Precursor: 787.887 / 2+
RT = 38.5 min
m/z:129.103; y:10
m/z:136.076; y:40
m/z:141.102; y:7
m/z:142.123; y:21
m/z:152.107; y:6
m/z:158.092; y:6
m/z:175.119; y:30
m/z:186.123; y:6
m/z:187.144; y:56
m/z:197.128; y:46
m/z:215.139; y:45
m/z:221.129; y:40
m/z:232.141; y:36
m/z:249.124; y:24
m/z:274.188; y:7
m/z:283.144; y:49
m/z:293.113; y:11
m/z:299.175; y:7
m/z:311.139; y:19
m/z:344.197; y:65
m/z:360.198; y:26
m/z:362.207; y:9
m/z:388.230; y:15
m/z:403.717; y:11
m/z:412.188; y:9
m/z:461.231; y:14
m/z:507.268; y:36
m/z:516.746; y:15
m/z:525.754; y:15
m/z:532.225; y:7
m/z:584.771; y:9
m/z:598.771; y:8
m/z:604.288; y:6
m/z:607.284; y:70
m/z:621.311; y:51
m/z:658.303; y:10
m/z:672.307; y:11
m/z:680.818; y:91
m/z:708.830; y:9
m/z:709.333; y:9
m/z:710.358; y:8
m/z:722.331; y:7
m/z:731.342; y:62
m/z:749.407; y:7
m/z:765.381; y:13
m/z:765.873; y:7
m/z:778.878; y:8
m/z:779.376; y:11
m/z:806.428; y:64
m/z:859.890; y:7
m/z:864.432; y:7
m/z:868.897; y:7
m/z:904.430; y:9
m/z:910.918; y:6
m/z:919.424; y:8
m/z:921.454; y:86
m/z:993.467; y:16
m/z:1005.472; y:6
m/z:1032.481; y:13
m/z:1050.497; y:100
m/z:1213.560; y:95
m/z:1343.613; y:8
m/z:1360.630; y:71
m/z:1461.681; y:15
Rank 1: ITFYEDK[+57.0215]NFQGR, 0.75; other, 0.25
Measured neutral mass: 1573.759 Da
Interpreted peaks: y(1) 175.119, y(2) 232.141, y(3) 360.198, y(4) 507.268, y(5) 621.311, y(6) 806.428, y(6)++ 403.717, y(7) 921.454, y(7)++ 461.231, y(8) 1050.497, y(8)++ 525.754, y(9) 1213.560, y(9)++ 607.284, y(10) 1360.630, y(10)++ 680.818, y(11) 1461.681, y(11)++ 731.342, b(2) 215.139, b(3) 362.207, y(1)-NH3 158.092, y(5)-NH3 604.288, y(7)-NH3 904.430, y(8)-H2O 1032.481, y(8)-H2O++ 516.746, y(9)-NH3++ 598.771, y(11)-H2O++ 722.331, b(2)-H2O 197.128, b(3)-H2O 344.197, a(2) 187.144, prec-H2O++ 778.878, prec-NH3++ 779.376, internal-TF-CO 221.129, internal-TF 249.124, internal-FY-CO 283.144, internal-YE 293.113, internal-FY 311.139, internal-TFY 412.188, immonium Y 136.076

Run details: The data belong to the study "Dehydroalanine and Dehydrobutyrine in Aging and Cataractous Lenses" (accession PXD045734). The sample was obtained from Homo sapiens. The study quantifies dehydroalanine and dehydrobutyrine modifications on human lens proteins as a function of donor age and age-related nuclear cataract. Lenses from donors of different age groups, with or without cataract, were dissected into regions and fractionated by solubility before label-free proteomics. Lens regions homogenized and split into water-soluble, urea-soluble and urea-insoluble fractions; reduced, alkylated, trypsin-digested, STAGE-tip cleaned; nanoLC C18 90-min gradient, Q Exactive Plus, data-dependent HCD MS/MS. Sample conditions: material: lens fiber cells; extract: urea-insoluble fraction; lens region: inner nucleus. Enzyme used for proteolysis: trypsin. Fragmentation was done with HCD.